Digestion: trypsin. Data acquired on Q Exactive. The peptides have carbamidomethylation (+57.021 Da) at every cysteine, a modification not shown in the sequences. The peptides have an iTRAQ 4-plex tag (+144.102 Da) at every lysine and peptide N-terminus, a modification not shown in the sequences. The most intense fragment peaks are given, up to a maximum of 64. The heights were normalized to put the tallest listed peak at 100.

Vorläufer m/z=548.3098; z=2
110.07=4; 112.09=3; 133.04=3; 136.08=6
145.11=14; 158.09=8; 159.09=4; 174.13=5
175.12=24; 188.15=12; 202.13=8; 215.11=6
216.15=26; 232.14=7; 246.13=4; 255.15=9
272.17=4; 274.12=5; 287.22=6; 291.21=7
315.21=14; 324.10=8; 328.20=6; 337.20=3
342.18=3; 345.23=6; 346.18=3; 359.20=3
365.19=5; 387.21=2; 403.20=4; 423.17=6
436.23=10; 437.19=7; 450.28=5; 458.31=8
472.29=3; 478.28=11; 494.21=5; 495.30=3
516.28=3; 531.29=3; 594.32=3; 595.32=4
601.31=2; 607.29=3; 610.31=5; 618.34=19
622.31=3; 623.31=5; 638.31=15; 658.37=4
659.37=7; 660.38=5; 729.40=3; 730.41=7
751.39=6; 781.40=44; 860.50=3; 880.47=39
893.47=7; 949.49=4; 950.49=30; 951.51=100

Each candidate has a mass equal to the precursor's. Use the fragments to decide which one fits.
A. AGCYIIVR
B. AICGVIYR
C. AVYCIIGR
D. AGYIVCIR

C, peptide AVYCIIGR.

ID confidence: 99%
Assignments: imm(R-NH3) (112.09), imm(C(cam)) (133.04), imm(Y) (136.08), intact tag (145.11), y1-NH3 (158.09), y1 (175.12), a1 (188.15), y2-NH3 (215.11), b1 (216.15), y2 (232.14), int(CI-CO) (246.13), int(CI) (274.12), a2 (287.22), b2 (315.21), int(YC) (324.10), y3-NH3 (328.20), y3 (345.23), int(CII) (387.21), int(VYC) (423.17), int(YCI) (437.19), a3 (450.28), y4 (458.31), b3 (478.28), y5-NH3 (601.31), a4 (610.31), y5 (618.34), b4 (638.31), b5 (751.39), y6 (781.40), y7 (880.47)